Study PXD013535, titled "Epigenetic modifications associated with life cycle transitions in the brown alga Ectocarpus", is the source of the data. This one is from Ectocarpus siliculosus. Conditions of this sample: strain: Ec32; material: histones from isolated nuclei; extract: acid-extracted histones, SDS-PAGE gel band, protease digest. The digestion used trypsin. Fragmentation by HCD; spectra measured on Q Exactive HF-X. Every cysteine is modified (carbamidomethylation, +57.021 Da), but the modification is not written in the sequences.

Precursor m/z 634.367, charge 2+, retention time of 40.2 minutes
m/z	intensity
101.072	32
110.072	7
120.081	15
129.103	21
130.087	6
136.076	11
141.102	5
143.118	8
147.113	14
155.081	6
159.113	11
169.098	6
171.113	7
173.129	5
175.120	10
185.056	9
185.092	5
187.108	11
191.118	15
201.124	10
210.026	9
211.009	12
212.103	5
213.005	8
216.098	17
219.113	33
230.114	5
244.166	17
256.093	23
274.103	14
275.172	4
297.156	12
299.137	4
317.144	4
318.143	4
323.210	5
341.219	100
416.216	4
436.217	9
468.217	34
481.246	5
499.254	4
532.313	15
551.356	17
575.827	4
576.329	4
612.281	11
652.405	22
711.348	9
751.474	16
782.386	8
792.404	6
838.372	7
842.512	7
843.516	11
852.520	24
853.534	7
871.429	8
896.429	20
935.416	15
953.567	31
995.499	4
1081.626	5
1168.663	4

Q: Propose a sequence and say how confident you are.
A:
* VSQTTVTPLPPK [0.99]

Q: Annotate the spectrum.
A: 101.07 is imm. Q | 129.10 is y1-H2O | 130.09 is y1-NH3 | 147.11 is y1 | 159.11 is a2 | 169.10 is b2-H2O | 173.13 is internal-TV-CO | 187.11 is b2 | 201.12 is internal-TV | 212.10 is internal-QT-H2O | 216.10 is internal-SQ | 230.11 is internal-QT | 244.17 is y2 | 297.16 is b3-H2O | 299.14 is internal-SQT-H2O | 317.14 is internal-SQT | 323.21 is y3-H2O | 341.22 is y3 | 416.22 is b4 | 499.25 is b5-H2O | 532.31 is y10-H2O²⁺ | 551.36 is y5 | 575.83 is y11-H2O²⁺ | 576.33 is y11-H2O²⁺ isotope | 652.41 is y6 | 751.47 is y7 | 852.52 is y8 | 953.57 is y9 | 1081.63 is y10 | 1168.66 is y11

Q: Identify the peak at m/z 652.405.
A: m/z 652.405, ion y6, the last 6 residues (TPLPPK), charge 1+.

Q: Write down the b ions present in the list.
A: b2 and b4.

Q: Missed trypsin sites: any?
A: There are none.

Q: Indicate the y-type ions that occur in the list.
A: y1, y2, y3, y5, y6, y7, y8, y9, y10 and y11.